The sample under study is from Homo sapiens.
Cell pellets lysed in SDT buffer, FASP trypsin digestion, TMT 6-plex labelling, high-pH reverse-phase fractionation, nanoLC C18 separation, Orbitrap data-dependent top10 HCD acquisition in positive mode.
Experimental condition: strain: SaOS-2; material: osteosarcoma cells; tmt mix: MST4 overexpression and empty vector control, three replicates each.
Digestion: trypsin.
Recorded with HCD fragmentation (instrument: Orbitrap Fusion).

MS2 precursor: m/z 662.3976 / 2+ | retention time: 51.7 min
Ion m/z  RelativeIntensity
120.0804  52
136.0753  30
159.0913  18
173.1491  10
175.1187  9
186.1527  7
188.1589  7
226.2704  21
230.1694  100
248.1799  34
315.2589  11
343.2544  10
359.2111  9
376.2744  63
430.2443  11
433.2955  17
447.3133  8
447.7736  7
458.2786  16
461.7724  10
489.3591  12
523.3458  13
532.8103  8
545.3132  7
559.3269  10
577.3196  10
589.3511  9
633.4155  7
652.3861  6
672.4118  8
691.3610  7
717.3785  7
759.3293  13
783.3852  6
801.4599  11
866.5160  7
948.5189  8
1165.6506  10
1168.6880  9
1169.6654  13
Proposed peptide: (tmt)-LDTLEFK(tmt) - 99%
Molecular formula: C56[13C]8H104N10[15N]2O17
Intensity explained: 50%
Bonds covered: 6 of 6
Taxon: Homo sapiens
Measured neutral mass: 1322.781 Da
Residues the ladder does not order: none
Fragment matches: 120.08 [F immonium]; 230.17 [tag ion]; 315.26 [a1]; 343.25 [b1]; 376.27 [y1]; 458.28 [b2]; 523.35 [y2]; 559.33 [b3]; 652.39 [y3]; 672.41 [b4]; 801.46 [b5]; 866.52 [y5]; 948.52 [b6]